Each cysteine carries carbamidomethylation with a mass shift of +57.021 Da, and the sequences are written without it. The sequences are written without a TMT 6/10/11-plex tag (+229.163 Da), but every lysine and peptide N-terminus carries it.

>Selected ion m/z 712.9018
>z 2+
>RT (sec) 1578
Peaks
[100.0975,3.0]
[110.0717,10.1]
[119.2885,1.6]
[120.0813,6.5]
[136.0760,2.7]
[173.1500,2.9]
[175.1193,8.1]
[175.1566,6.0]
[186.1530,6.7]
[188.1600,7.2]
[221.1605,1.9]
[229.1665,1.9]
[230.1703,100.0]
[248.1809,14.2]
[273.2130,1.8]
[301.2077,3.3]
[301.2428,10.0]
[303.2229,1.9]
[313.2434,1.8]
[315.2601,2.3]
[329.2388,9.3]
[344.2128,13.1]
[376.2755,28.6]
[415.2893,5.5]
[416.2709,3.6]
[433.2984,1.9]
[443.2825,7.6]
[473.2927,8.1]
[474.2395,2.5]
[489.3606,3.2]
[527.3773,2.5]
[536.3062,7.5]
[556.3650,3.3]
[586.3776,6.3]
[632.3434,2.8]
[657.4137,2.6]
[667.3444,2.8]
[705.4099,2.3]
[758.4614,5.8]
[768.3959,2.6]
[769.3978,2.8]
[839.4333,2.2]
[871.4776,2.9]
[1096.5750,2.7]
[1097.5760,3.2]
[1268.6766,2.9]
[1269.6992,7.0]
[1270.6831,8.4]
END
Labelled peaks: intact tag (230.1703), a1 (301.2428), b1 (329.2388), y1 (376.2755), b2 (416.2709), b3 (473.2927), y2 (536.3062), b4 (586.3776), b5 (657.4137), y3 (667.3444), b6 (758.4614), y4 (768.3959), y5 (839.4333), y8 (1096.5750), y8 13C (1097.5760)
Candidates, best first:
1. VSGIATMCK (prob. 99%)
Modified residues: only the fixed ones; Chemical formula: C55[13C]8H111N13[15N]2O17S2; Theoretical neutral mass: 1423.7933 Da; Explained intensity: 56%; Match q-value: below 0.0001; Neutral mass: 1423.789 Da; Residues the ladder does not order: none

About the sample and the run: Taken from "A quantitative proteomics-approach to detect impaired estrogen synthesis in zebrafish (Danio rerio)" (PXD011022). Species sampled: Danio rerio. Sample conditions: material: testis; time: 21 days exposure. The protease here was trypsin. Tandem mass spectra were obtained on Q Exactive.